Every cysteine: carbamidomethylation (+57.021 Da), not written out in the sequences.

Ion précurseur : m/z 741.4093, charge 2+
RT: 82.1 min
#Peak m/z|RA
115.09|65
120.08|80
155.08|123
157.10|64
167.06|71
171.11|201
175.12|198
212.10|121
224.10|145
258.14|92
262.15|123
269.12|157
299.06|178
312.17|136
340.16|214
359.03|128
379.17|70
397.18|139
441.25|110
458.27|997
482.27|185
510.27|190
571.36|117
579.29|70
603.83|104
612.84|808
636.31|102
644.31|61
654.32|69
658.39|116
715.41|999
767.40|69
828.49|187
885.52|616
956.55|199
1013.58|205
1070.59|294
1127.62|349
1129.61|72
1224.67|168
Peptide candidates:
1. LGSPGGGAGIGSIPVSR [0.99]
Mods: none; Molecular formula: C63H108N20O21; Theoretical neutral mass: 1480.7998 Da; Matched intensity: 83%; Cleavages seen: 14 of 16; Order not shown by the fragments: L1-G2, P14-V15
Fragment ions: 155.08 int(PG), 171.11 b_2, 175.12 y_1, 212.10 int(PGG), 258.14 b_3, 262.15 y_2, 269.12 int(PGGG), 340.16 int(PGGGA), 397.18 int(PGGGAG), 441.25 y_4-NH3, 458.27 y_4, 571.36 y_5, 579.29 b_8-H2O, 603.83 y_14-H2O^2+, 612.84 y_14^2+, 636.31 b_9-H2O, 654.32 b_9, 658.39 y_6, 715.41 y_7, 767.40 b_10, 828.49 y_8, 885.52 y_9, 956.55 y_10, 1013.58 y_11, 1070.59 y_12, 1127.62 y_13, 1224.67 y_14

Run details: Sample species: Chlamydomonas reinhardtii. Cilia isolated by pH shock deciliation and sucrose gradient; RIPA lysis, acetone precipitation, reduction/alkylation, trypsin digestion in SDC; nano-LC C18 (EASY-nLC1200) on Q Exactive HF-X, DDA top 20 HCD; label-free quantification. Conditions of this sample: strain: 21gr (CC-1690, mt+); genotype: wild type; material: cilia. The peptides come from proteins digested with trypsin. MS2 fragmentation method: HCD.